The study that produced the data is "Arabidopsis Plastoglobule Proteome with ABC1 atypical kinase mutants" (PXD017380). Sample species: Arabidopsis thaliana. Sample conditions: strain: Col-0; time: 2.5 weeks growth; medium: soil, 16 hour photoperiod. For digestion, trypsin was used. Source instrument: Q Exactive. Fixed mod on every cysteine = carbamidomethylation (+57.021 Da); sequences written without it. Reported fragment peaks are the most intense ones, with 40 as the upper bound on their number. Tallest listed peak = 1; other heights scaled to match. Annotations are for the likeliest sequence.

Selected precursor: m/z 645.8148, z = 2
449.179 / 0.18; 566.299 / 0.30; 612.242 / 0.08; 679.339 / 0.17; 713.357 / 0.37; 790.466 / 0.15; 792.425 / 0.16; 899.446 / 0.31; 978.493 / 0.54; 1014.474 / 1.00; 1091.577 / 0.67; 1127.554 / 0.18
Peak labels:
566.299	y4
713.357	y5
899.446	y6
1014.474	y7
1127.554	y8
Ranking:
1) YLDWFYQQK, 0.99
Theoretical neutral mass: 1289.6081 Da | Error: +5.4 ppm | Backbone bonds with an ion: 5 of 8 | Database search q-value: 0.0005 | Order not shown by the fragments: Y6-K9